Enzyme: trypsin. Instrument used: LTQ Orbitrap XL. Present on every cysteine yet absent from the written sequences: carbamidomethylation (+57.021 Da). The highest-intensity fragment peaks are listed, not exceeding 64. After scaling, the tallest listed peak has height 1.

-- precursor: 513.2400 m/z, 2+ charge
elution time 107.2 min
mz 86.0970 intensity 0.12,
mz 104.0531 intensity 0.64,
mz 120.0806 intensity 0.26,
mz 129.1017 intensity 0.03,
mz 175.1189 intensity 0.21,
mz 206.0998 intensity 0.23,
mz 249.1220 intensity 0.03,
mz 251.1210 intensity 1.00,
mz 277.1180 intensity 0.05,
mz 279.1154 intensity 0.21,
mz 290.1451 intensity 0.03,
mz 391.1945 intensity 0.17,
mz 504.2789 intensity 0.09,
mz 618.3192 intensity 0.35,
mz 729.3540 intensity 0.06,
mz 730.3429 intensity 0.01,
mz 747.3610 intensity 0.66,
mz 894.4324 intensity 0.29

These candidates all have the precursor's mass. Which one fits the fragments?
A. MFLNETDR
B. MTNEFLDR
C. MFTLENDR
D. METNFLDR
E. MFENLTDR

The answer is E, MFENLTDR. Counting the matched b and y ions gives 6 for A, 3 for B, 5 for C, 3 for D and 8 for E.

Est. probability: 99%
Marked peaks: 86.0970 imm. L/I; 104.0531 imm. M; 120.0806 imm. F; 175.1189 y1; 249.1220 internal FE-CO; 251.1210 a2; 277.1180 internal FE; 279.1154 b2; 290.1451 y2; 391.1945 y3; 504.2789 y4; 618.3192 y5; 729.3540 y6-H2O; 730.3429 y6-NH3; 747.3610 y6; 894.4324 y7